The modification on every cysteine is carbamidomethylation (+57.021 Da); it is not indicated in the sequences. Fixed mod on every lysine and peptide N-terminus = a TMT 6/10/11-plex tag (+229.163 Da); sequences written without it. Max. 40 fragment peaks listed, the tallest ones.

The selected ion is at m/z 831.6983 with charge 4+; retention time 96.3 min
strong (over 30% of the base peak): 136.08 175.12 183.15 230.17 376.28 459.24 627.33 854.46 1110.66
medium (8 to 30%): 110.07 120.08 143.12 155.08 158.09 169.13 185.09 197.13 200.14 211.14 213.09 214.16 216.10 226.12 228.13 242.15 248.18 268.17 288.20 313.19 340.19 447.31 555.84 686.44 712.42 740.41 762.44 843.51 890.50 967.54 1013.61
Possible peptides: {"NDPAININTAEDPIEYTLPGLTQVQVLR": 0.90}
Theoretical neutral mass: 3322.7612 Da | Error: +0.9 ppm | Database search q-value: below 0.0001
Fragment annotation:
1110.66: y10
230.17: tag ion
627.33: b4
854.46: b6
459.24: b2
136.08: imm. Y
175.12: y1
183.15: int PI-CO
740.41: b5
213.09: int DP
211.14: int PI
340.19: int PIE
155.08: int PG
843.51: y7
228.13: int IN
967.54: b7
185.09: int DP-CO
555.84: y10++
1013.61: y9
158.09: y1-NH3
288.20: y2
200.14: int IN-CO
712.42: a5
268.17: int LPG
216.10: int NT

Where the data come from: Taxonomy: Synechococcus elongatus PCC 7942 = FACHB-805. Sample details: strain: PCC 7942. Protease used: trypsin. Analysis was carried out on Q Exactive HF.